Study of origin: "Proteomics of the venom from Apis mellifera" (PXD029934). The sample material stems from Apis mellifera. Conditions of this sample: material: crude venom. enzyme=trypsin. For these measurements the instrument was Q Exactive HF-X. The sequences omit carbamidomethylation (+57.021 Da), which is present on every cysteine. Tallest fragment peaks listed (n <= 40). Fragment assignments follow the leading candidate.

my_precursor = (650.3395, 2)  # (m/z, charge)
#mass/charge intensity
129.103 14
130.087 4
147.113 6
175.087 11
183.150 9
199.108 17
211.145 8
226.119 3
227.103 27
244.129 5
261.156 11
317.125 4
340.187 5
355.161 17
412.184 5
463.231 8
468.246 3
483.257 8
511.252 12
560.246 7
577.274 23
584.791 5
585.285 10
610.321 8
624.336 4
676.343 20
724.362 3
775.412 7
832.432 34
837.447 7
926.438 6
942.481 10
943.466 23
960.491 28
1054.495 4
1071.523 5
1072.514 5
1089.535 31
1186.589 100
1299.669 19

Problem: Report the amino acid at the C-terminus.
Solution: K, that is, lysine.

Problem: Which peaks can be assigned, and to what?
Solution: 147.113 [y1+], 261.156 [y2+], 463.231 [y3+], 577.274 [y4+], 676.343 [y5+], 775.412 [y6+], 832.432 [y7+], 960.491 [y8+], 1089.535 [y9+], 1186.589 [y10+], 211.145 [b2+], 340.187 [b3+], 468.246 [b4+], 624.336 [b6+], 837.447 [b8+], 129.103 [y1-H2O+], 130.087 [y1-NH3+], 244.129 [y2-NH3+], 560.246 [y4-NH3+], 943.466 [y8-NH3+], 1071.523 [y9-H2O+], 1072.514 [y9-NH3+], 584.791 [y10-H2O++], 585.285 [y10-NH3++], 183.150 [a2+], 1299.669 [prec+], 199.108 [internal PE-CO], 227.103 [internal PE], 317.125 [internal NW(ox)], 355.161 [internal PEQ], 412.184 [internal PEQG], 511.252 [internal PEQGV], 610.321 [internal PEQGVV]

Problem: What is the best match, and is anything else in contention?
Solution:
1. IPEQGVVNW(ox)NK | fairly high, 90%

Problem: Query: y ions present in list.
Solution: y1, y2, y3, y4, y5, y6, y7, y8, y9 and y10.

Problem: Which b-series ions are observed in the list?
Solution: b2, b3, b4, b6 and b8.

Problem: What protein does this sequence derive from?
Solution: Icarapin-like (Q5BLY4), residues 110 to 120; it is shared, with other genes numbering 1.